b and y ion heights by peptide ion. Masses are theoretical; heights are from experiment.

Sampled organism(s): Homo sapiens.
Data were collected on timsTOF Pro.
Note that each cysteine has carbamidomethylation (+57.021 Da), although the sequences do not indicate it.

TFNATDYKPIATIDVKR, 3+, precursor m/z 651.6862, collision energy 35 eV
402.282: 999 <y3> / 570.859: 925 <y10(2+)> / 630.393: 509 <y5> / 652.390: 906 <y11(2+)> / 731.441: 481 <y6> /
795.946: 749 <y14(2+)> / 802.478: 823 <y7> / 852.968: 842 <y15(2+)> / 915.562: 250 <y8> / 1012.615: 962 <y9>

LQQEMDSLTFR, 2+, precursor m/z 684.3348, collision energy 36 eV
423.235: 683 <y3> / 499.251: 999 <b4> / 536.319: 816 <y4> / 623.351: 948 <y5> / 738.378: 958 <y6> /
869.419: 764 <y7> / 998.461: 622 <y8> / 1126.520: 510 <y9> / 1254.578: 816 <y10>

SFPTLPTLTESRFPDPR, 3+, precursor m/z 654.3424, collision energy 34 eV
272.172: 999 <y2> / 631.320: 528 <y5> / 708.367: 487 <y12(2+)> / 764.910: 731 <y13(2+)> / 863.960: 747 <y15(2+)> /
874.453: 763 <y7>

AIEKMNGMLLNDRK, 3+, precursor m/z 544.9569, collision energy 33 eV
303.214: 422 <y2> / 323.188: 564 <y5(2+)> / 532.284: 629 <y4> / 645.368: 999 <y5> / 687.349: 448 <b6> /
744.371: 707 <b7> / 758.452: 889 <y6> / 875.411: 493 <b8> / 946.514: 357 <y8> / 1060.557: 350 <y9> /
1191.597: 169 <y10>

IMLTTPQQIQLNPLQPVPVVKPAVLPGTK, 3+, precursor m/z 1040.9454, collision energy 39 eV
305.182: 706 <y3> / 343.216: 788 <y7(2+)> / 358.216: 806 <b3> / 459.264: 697 <b4> / 560.311: 641 <b5> /
614.387: 990 <y6> / 652.919: 944 <y13(2+)> / 701.445: 999 <y14(2+)> / 765.474: 962 <y15(2+)> / 782.477: 816 <y8> /
870.543: 980 <y17(2+)> / 913.481: 669 <b8> / 1048.135: 522 <y20(2+)> / 1154.624: 596 <b10> / 1205.762: 733 <y12> /
1267.708: 183 <b11> / 1281.263: 724 <y24(2+)> / 1331.786: 623 <y25(2+)> / 1382.310: 806 <y26(2+)> / 1401.883: 330 <y14>